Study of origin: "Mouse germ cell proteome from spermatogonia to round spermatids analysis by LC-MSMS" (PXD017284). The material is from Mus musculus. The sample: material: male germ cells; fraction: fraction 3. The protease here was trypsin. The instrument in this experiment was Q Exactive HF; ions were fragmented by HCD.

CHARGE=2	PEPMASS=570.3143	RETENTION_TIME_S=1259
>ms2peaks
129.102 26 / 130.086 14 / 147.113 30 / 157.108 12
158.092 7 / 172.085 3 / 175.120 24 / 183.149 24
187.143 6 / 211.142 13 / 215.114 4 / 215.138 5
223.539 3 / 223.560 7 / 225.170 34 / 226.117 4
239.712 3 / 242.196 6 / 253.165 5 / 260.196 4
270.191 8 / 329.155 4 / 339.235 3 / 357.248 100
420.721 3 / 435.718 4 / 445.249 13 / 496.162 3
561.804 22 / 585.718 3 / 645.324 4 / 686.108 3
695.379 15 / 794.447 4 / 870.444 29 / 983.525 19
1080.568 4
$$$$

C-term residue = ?
R, that is, arginine.

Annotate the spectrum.
y1 +R 175.120, y5 445.249, y7 +AE 645.324, y9 +PQ 870.444, y9++ 435.718, y10 +L 983.525, b2 +RL 270.191, b6 695.379, b7 +V 794.447, y1-H2O 157.108, y1-NH3 158.092, y2-NH3 215.114, y4-NH3 329.155, b2-NH3 253.165, a2 242.196, prec-NH3++ 561.804

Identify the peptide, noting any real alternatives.
RLPQAEVGGGR [99%]